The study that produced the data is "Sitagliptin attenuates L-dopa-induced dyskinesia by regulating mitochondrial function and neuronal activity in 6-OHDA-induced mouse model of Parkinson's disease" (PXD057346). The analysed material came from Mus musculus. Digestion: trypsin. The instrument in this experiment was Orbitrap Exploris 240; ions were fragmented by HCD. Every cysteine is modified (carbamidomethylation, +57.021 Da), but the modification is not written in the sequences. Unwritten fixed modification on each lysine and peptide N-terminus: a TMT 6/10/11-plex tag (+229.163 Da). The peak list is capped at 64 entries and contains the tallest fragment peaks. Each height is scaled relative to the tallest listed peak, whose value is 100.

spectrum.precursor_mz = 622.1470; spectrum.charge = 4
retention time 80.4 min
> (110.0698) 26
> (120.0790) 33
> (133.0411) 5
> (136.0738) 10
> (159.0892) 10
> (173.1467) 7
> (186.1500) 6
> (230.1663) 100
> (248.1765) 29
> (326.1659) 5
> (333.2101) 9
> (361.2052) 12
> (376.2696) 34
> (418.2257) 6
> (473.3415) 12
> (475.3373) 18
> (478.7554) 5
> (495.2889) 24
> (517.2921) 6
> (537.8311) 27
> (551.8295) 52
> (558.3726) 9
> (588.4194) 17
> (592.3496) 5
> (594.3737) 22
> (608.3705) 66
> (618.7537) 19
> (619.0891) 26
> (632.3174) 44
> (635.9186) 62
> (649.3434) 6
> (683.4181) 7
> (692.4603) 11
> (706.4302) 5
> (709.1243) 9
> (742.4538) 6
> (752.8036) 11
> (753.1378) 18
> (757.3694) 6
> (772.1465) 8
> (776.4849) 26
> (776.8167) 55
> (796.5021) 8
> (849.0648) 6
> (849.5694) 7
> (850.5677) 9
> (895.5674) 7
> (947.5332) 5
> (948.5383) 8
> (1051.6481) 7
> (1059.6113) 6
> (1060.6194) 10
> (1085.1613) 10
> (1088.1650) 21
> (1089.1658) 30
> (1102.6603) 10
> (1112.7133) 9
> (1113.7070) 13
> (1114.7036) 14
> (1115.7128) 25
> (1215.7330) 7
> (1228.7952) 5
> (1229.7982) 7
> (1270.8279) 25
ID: MGVDKIIPVEKLVK
Est. probability: 99%
Mods: only the fixed ones | Theoretical neutral mass: 2484.5889 Da | Backbone bonds with an ion: 12 of 13 | Source protein: Microtubule-associated protein RP/EB family member 3 (Mapre3, Q6PER3) | Protein's organism: Mus musculus | Neutral mass: 2484.559 Da | Stretches of unproven order: P8-V9
Peak labels:
- intact tag, 230.1663
- internal PVE, 326.1659
- a1, 333.2101
- b1, 361.2052
- y1, 376.2696
- b2, 418.2257
- y4++, 473.3415
- y2, 475.3373
- b5++, 495.2889
- b3, 517.2921
- b6++, 551.8295
- y3, 588.4194
- b7++, 608.3705
- y10+++, 618.7537
- y10+++ isotope, 619.0891
- b4, 632.3174
- y7++, 635.9186
- internal PVEK, 683.4181
- y8++, 692.4603
- b9++, 706.4302
- y13+++, 709.1243
- internal PVEKL, 796.5021
- internal PVEKLV, 895.5674
- b6, 1102.6603
- b7, 1215.7330
- y7, 1270.8279